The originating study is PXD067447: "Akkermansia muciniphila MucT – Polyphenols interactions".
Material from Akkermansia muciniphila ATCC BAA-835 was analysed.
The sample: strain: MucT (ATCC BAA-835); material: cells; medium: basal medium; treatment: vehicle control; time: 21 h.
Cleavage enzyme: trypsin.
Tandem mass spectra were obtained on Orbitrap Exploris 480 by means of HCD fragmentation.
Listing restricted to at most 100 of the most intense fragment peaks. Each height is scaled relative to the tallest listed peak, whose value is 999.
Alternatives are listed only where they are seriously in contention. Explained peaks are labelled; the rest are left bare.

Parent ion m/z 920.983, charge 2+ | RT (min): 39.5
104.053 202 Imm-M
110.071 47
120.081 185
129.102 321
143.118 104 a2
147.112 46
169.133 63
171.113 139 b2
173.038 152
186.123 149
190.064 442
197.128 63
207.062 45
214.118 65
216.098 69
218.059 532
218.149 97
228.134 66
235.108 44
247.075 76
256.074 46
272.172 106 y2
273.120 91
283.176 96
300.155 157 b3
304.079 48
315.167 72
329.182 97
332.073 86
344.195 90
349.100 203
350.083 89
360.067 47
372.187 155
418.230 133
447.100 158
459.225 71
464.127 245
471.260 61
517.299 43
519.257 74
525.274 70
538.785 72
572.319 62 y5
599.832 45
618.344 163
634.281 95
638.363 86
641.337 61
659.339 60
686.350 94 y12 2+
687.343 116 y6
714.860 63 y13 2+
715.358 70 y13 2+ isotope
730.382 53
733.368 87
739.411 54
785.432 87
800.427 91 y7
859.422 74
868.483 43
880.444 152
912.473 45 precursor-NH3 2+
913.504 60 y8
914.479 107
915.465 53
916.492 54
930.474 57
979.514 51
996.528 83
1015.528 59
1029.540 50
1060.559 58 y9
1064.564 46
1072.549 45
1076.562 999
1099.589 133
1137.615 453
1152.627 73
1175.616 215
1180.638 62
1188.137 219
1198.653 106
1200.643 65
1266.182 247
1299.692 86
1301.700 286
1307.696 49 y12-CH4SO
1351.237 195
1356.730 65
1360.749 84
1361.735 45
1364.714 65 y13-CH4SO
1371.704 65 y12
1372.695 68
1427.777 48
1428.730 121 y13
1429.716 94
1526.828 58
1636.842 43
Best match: GIEIGPVDM(ox)LIDSNVPR
Estimated confidence: fairly confident
Runners-up: n/a
PTMs: oxidation on M9
Theoretical neutral mass: 1839.9400 Da
Intensity explained: 15%
Bonds covered: 10 of 16
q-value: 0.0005
Protein: Galactokinase (Amuc_0969, B2UQR6)
Precursor neutral mass: 1839.951 Da
Stretches of unproven order: G1-I2, P6-D8, S13-V15, P16-R17
Likely also present: NCMDFGTNVVAGVTPGKGGQLFEGKVPVFDTVAEAK (4+, m/z 921.46): y1 147.112, b2 218.059, y2 218.149, b3 349.100, y4 418.230, b4 464.127, y5 517.299, y6 618.344, y7 733.368, y8 880.444, y9 979.514, y10 1076.562, y13 1360.749